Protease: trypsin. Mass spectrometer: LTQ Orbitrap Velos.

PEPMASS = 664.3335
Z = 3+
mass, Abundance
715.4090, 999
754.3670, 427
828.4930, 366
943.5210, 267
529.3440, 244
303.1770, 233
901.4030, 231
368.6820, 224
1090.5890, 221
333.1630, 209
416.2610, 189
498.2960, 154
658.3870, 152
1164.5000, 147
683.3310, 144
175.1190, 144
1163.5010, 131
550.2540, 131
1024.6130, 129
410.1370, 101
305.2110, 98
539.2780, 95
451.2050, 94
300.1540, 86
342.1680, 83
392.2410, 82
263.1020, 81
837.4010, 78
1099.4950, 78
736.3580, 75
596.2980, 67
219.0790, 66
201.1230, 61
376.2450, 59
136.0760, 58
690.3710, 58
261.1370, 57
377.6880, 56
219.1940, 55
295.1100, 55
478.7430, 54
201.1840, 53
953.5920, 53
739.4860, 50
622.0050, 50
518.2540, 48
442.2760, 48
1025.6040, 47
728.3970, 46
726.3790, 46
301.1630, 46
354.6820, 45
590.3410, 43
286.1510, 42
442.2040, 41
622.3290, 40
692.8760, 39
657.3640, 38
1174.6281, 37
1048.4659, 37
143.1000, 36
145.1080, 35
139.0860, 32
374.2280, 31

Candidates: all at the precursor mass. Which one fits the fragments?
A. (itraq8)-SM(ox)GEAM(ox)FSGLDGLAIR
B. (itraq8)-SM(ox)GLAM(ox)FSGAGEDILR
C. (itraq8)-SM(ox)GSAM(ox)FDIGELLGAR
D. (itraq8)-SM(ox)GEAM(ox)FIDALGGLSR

(C)
Matched fragment ions of the b and y series: 5 for A, 4 for B, 17 for C and 4 for D.

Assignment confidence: very strong, 99%
Ions assigned: 175.12 [y(1)], 303.18 [y(3)], 416.26 [y(4)], 529.34 [y(5)], 658.39 [y(6)], 715.41 [y(7)], 828.49 [y(8)], 943.52 [y(9)], 1090.59 [y(10)], 392.24 [b(1)], 539.28 [b(2)], 596.30 [b(3)], 683.33 [b(4)], 754.37 [b(5)], 901.40 [b(6)], 1048.47 [b(7)], 1163.50 [b(8)], 286.15 [y(3)-NH3], 690.37 [b(5)-CH4SO], 736.36 [b(5)-H2O], 837.40 [b(6)-CH4SO], 1099.50 [b(8)-CH4SO], 726.38 [a(5)], 219.08 [int(AM(ox))], 263.10 [int(FD)], 295.11 [int(M(ox)F)], 300.15 [int(IGE)], 410.14 [int(M(ox)FD)], 305.21 [tag ion], 1164.50 [b(8) isotope]